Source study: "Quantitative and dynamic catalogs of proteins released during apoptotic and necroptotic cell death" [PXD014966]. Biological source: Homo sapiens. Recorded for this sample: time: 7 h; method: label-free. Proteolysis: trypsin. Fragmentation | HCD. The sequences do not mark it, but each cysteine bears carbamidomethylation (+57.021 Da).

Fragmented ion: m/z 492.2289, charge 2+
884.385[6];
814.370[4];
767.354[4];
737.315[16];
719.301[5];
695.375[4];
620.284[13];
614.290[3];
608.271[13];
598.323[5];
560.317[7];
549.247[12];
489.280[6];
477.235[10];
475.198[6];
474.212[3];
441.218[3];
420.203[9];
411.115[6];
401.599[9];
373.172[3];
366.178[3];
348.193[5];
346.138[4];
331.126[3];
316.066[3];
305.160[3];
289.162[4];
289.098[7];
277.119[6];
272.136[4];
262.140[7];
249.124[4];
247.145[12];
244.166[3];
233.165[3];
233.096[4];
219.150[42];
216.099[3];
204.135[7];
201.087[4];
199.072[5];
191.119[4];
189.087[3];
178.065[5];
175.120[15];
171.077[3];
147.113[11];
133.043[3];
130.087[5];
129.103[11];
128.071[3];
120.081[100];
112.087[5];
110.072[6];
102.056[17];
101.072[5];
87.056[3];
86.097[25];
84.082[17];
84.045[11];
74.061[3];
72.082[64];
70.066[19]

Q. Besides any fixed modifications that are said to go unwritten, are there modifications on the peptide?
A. No, none to report.

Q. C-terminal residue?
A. Lysine, symbol K.

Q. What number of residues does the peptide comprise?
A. 8 residues in total.

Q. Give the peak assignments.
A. immonium V = 72.082, immonium E-H2O = 84.045, immonium K-NH3 = 84.082, immonium Q = 101.072, immonium E = 102.056, immonium F = 120.081, y1-H2O = 129.103, y1-NH3 = 130.087, y1 = 147.113, internal SQ = 216.099, a2 = 219.150, b2 = 247.145, internal FE-CO = 249.124, y2 = 262.140, internal FE = 277.119, internal SQD = 331.126, a3 = 348.193, y3-NH3 = 373.172, y4 = 477.235, y5 = 608.271, y6-H2O = 719.301, y6 = 737.315, y7 = 884.385

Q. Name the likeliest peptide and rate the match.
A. VFEMSQDK, 0.99

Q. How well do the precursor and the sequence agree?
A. The calculated m/z is 492.2288, so the error is +0.3 ppm.

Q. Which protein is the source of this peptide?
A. DNA replication licensing factor MCM6 (MCM6, Q14566), residues 337 to 344.